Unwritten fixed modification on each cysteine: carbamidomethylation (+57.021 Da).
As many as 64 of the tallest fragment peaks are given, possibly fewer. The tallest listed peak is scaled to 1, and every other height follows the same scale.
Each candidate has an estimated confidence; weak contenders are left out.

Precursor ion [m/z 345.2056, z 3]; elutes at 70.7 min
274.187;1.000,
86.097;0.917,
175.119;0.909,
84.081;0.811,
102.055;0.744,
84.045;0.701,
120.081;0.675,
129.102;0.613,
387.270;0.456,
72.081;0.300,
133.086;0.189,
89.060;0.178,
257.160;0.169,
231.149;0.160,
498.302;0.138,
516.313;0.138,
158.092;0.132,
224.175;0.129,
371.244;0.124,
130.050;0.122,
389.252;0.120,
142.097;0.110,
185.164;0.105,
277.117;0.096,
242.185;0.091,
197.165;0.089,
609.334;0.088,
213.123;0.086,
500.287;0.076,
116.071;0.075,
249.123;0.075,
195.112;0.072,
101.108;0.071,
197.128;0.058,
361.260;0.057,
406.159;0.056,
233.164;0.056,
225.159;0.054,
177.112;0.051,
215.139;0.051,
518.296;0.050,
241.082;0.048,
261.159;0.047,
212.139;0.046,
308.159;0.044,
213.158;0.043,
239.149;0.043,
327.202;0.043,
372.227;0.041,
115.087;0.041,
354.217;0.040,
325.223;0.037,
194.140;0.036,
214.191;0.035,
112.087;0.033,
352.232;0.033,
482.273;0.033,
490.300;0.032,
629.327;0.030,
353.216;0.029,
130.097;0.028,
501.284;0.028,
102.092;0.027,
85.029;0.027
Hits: {"KLFEELVR": 0.99}
Modifications: none
Monoisotopic mass: 1032.5968 Da
Error: -1.7 ppm
Cleavages seen: 6 of 7
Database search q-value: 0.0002
Species: Homo sapiens
Measured neutral mass: 1032.595 Da
Order not fixed by the main ion series: K1-L2
Explained peaks: [(274.187, "y2"), (86.097, "imm. L/I"), (175.119, "y1"), (84.081, "imm. K-NH3"), (102.055, "imm. E"), (84.045, "imm. E-H2O"), (120.081, "imm. F"), (387.270, "y3"), (72.081, "imm. V"), (257.160, "y2-NH3"), (498.302, "y4-H2O"), (516.313, "y4"), (158.092, "y1-NH3"), (224.175, "b2-H2O"), (371.244, "b3-H2O"), (389.252, "b3"), (185.164, "internal-LV-CO"), (277.117, "internal-FE"), (242.185, "b2"), (500.287, "b4-H2O"), (249.123, "internal-FE-CO"), (101.108, "a1"), (361.260, "a3"), (406.159, "internal-FEE"), (233.164, "internal-LF-CO"), (225.159, "b2-NH3"), (518.296, "b4"), (261.159, "internal-LF"), (213.158, "internal-LV"), (372.227, "b3-NH3"), (194.140, "y3²⁺"), (214.191, "a2"), (112.087, "imm. R-NH3"), (490.300, "a4"), (629.327, "b5-H2O")]

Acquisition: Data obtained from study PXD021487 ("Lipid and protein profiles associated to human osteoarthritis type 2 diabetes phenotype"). Sample origin: Homo sapiens. Sample details: material: cartilage tissue; clinical group: osteoarthritis; extract: tryptic peptide digest. Protease: trypsin. Instrument: Q Exactive, HCD.